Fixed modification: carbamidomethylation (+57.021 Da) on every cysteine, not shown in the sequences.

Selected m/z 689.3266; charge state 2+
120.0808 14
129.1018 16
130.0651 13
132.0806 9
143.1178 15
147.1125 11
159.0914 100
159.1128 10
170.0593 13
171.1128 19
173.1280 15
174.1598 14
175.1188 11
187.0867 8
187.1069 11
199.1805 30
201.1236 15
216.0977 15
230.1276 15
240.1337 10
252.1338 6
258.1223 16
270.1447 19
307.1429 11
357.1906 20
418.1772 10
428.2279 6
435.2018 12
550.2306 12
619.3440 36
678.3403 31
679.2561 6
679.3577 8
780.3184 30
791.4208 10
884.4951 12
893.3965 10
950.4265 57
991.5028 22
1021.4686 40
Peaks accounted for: 129.1018 = y1-18, 143.1178 = a2, 147.1125 = y1, 159.0914 = immonium W, 171.1128 = b2, 230.1276 = int. AW-28, 258.1223 = int. AW, 307.1429 = y2, 357.1906 = b3, 418.1772 = y3-17, 428.2279 = b4, 435.2018 = y3, 550.2306 = y4, 780.3184 = y6, 893.3965 = y7, 950.4265 = y8, 1021.4686 = y9
First choice: VAWAGLTEDQCK [99%]
Modifications: only the fixed ones; Chemical formula: C59H92N16O20S; Calculated mass: 1376.6395 Da; Bond coverage: 9 of 11; Termini: one end was not made by the enzyme

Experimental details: Proteins were digested with trypsin. Fragmentation by HCD; spectra measured on Q Exactive HF.